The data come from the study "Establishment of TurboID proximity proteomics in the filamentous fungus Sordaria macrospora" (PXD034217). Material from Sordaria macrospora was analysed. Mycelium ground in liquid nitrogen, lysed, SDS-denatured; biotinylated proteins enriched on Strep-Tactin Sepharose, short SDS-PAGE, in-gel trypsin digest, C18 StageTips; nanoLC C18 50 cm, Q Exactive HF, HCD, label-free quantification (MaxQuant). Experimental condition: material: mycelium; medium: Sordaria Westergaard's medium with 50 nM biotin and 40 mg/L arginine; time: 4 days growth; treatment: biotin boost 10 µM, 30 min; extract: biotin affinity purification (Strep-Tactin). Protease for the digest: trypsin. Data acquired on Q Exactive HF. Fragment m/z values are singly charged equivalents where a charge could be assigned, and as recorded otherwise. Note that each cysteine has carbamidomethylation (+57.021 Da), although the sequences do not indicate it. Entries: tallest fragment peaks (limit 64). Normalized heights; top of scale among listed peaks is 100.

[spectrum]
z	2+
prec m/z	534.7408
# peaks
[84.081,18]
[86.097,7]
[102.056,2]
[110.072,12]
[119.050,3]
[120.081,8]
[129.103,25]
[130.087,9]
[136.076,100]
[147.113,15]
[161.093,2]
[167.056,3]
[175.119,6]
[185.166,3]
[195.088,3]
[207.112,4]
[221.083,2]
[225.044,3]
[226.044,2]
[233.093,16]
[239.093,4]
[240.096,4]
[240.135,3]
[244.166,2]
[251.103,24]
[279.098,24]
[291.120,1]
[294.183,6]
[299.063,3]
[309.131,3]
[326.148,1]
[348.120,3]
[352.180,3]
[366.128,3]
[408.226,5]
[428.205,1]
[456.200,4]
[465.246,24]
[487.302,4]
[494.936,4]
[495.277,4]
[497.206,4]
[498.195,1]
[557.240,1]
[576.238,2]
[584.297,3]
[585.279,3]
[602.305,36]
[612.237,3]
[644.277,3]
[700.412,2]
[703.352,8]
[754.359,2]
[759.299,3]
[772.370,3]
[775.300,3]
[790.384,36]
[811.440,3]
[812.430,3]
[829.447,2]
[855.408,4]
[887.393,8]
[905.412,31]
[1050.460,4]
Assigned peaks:
  136.076 imm(Y)
  602.305 y5
  790.384 y7
  905.412 y8
  129.103 y1-H2O
  251.103 a2
  279.098 b2
  465.246 y4
  84.081 imm(K-NH3)
  147.113 y1
  110.072 imm(H)
  130.087 y1-NH3
  887.393 y8-H2O
  120.081 imm(F)
  703.352 y6
  294.183 y2
  408.226 y3
  456.200 internal HGNF
  352.180 y6 2+
  775.300 b7
  309.131 internal HGN
  772.370 y7-H2O
  366.128 b3
  348.120 b3-H2O
  195.088 internal HG
  585.279 y5-NH3
  326.148 internal STH
Likeliest peptide: YDSTHGNFK
Estimated probability: 99%
Alternative assignments: none found
Modified residues: none | Chemical formula: C47H65N13O16 | Matched intensity: 77% | Backbone bonds with an ion: 8 of 8 | Species: Sordaria macrospora | Neutral mass: 1067.467 Da | Order taken from the database: none